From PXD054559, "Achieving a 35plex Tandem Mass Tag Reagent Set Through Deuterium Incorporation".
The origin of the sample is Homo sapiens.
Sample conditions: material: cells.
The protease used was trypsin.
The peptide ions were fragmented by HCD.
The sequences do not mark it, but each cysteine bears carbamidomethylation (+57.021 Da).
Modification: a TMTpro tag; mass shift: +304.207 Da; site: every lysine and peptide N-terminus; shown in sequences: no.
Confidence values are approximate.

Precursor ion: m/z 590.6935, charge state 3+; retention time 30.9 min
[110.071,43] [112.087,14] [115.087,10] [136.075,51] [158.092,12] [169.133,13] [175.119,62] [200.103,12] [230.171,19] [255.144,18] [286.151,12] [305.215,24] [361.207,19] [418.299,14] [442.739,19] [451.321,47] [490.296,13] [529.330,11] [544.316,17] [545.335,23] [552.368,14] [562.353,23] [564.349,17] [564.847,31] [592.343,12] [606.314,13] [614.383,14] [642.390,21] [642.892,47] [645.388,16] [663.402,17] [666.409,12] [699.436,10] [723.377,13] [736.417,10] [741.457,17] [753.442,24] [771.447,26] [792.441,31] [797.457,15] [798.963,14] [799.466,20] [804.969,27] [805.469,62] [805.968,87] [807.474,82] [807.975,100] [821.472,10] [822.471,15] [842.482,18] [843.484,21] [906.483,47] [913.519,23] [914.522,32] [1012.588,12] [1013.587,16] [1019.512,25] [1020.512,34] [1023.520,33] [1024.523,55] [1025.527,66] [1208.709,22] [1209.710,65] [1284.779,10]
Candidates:
1. TRPVVAAGAVGLAQR [near certain, 99%]
PTMs: only the fixed ones | Theoretical neutral mass: 1769.0596 Da | Precursor mass error: -0.5 ppm | Matched intensity: 19% | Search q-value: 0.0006 | Residues whose order the peaks leave open: T1-R2, P3-V4, G8-A9, L12-Q14
Peak assignments: 175.119 y1, 544.316 y5, 771.447 y8, 842.482 y9, 913.519 y10, 1012.588 y11, 1208.709 y13, 564.349 b9²⁺, 642.390 b11²⁺, 158.092 y1-NH3, 286.151 y2-NH3, 545.335 b2-NH3, 741.457 b4-NH3, 200.103 int(AAG), 112.087 imm(R-NH3), 305.215 whole tag